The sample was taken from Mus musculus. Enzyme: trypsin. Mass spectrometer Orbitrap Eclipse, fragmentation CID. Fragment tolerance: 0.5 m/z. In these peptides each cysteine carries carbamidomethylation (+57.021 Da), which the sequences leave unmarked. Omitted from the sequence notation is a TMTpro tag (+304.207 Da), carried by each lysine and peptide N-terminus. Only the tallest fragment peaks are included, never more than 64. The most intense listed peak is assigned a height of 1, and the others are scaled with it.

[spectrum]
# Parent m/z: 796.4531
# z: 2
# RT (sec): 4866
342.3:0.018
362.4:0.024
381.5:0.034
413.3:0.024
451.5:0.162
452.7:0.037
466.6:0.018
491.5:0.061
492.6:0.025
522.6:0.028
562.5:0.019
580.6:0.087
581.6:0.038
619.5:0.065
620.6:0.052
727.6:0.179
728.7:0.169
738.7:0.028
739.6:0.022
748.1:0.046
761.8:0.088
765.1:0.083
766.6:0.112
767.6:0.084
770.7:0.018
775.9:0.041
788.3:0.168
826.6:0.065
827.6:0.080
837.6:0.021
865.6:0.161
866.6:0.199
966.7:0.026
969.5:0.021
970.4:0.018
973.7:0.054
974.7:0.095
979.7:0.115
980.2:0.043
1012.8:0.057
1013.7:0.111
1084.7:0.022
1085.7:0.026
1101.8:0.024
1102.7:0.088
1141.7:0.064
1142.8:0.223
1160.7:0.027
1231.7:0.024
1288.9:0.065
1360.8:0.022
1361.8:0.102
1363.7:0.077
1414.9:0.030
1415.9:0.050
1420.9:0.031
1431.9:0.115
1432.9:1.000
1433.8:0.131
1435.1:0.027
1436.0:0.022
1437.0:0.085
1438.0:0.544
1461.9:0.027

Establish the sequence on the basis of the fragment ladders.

The precursor ion (m/z 796.4531, charge 2+) has a neutral mass of 1590.892 Da.

Reading the y ions from the C-terminus, with water plus a proton (19.018) as the start:
y1 451.5: +432.5 = K(+304.21)
y2 580.6: +129.1 = E
y3 727.6: +147.0 = F
y4 826.6: +99.0 = V
y5 973.7: +147.1 = F
y6 1101.8: +128.1 = Q
Final y -> MH+: 490.1 = a gap that may be W, or A + D, or E + G, or S + V, after taking off the terminal +304.21 (this step gives no order)

The b-ion series, read from the N-terminus, with a start of 1.007 (one proton):
b1 362.4: +361.4 = G with the terminal +304.21
b2 491.5: +129.1 = E
b3 619.5: +128.0 = Q
b4 766.6: +147.1 = F
b5 865.6: +99.0 = V
b6 1012.8: +147.2 = F
b7 1141.7: +128.9 = E
Spacing between the final b ion and MH+ minus water: 432.2 = K(+304.21)

The spectrum is assigned to GEQFVFEK, calculated mass 1590.890 Da.

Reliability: confident
Explained peaks:
727.6: y3
451.5: y1
865.6: b5
766.6: b4
580.6: y2
619.5: b3
826.6: y4
1141.7: b7
491.5: b2
1012.8: b6
973.7: y5
581.6: y2 isotope
452.7: y1 isotope
492.6: b2 isotope
362.4: b1
1101.8: y6
1084.7: y6-NH3
837.6: a5
562.5: y2-H2O